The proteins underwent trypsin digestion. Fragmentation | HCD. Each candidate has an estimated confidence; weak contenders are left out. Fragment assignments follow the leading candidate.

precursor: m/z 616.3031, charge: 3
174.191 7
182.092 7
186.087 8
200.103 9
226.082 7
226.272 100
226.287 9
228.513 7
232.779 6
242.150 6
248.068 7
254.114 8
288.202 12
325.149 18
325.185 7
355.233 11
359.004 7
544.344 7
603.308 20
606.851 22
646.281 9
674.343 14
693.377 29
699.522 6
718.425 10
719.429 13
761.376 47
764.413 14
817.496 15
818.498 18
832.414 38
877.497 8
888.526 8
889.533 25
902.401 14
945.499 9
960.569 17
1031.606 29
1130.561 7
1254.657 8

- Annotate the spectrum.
  288.20: y2 +LR
603.31: y5 +EGE
674.34: y6 +A
761.38: y7 +S
832.41: y8 +A
945.50: y9 +L
248.07: b2 +SC(+57.02)
646.28: b6
902.40: b9 +AGQ

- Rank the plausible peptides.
  SC(+57.02)GLVEAGQLASAEGELR, 0.99

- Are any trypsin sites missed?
  There are none.